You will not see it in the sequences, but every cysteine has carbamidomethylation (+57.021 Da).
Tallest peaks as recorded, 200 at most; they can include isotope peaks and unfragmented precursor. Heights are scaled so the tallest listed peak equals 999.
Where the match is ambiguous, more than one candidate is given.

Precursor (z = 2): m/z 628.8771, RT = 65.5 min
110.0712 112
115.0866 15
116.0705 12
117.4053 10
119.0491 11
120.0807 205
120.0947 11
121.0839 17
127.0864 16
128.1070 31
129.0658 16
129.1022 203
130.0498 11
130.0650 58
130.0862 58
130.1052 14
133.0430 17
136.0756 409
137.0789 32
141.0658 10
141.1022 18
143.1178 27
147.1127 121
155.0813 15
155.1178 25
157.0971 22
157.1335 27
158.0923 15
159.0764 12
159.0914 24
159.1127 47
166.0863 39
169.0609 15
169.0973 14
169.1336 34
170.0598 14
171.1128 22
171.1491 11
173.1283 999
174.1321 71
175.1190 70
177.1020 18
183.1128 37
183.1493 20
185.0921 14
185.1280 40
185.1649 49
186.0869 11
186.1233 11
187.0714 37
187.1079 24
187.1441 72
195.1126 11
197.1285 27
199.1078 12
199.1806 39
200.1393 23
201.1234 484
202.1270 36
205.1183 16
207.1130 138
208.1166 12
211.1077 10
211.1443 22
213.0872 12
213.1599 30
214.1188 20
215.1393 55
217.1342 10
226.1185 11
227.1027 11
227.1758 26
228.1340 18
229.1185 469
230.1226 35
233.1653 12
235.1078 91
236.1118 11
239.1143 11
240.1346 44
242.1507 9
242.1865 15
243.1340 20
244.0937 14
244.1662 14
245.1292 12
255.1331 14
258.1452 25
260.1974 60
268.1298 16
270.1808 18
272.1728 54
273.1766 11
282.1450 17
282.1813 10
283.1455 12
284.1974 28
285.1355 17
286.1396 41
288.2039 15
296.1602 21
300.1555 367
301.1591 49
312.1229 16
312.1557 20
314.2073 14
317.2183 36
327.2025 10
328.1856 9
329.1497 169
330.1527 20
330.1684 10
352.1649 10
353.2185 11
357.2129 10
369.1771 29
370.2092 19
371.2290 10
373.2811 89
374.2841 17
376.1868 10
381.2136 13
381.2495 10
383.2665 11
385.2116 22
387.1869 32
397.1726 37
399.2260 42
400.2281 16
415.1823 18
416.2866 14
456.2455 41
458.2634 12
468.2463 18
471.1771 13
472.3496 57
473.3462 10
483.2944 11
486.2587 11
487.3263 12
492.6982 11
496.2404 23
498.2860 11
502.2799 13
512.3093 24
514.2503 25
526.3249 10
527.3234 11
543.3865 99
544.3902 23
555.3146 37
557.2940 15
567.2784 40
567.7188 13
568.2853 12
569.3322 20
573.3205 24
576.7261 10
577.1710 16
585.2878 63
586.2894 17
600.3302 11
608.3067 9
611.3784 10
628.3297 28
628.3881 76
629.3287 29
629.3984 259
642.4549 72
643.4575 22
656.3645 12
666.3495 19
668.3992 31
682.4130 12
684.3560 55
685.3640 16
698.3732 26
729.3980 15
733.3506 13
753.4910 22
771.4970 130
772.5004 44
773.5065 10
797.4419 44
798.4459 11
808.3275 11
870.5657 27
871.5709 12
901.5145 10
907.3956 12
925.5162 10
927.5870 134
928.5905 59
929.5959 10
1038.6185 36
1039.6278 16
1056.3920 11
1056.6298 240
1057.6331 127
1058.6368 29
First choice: TVEGVEVAVLLK
Est. probability: 0.99
Elemental formula: C57H101N13O18; Calculated monoisotopic mass: 1255.7388 Da; Precursor error: +0.7 ppm; Share of listed intensity explained: 46%; Bonds covered: 10 of 11; Order not shown by the fragments: T1-V2
Peaks accounted for:
y1	147.1127
y2	260.1974
y3	373.2811
y4	472.3496
y5	543.3865
y6	642.4549
y7	771.4970
y8	870.5657
y9	927.5870
y10	1056.6298
b2	201.1234
b3	330.1684
b4	387.1869
b5	486.2587
y1-H2O	129.1022
y1-NH3	130.0862
y2-H2O	242.1865
y7-H2O	753.4910
y10-H2O	1038.6185
b2-H2O	183.1128
b3-H2O	312.1557
b4-H2O	369.1771
b5-H2O	468.2463
a2	173.1283
a5	458.2634
internal-VEG-H2O	268.1298
internal-VAV	270.1808
internal-EVA-H2O	282.1450
internal-AVL	284.1974
internal-VEG	286.1396
internal-EVA	300.1555
internal-VEV	328.1856
internal-VAVL	383.2665
internal-VEVA	399.2260
internal-EGVE	415.1823
a2 isotope	174.1321
b2 isotope	202.1270
internal-EVA isotope	301.1591
y3 isotope	374.2841
internal-VEVA isotope	400.2281
y5 isotope	544.3902
y6 isotope	643.4575
y7 isotope	772.5004
y7 2nd isotope	773.5065
y8 isotope	871.5709
y9 isotope	928.5905
y9 2nd isotope	929.5959
y10-H2O isotope	1039.6278
y10 isotope	1057.6331
y10 2nd isotope	1058.6368

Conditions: Peptides were produced with trypsin as the protease. Instrument = Orbitrap Exploris 480; fragmentation = HCD.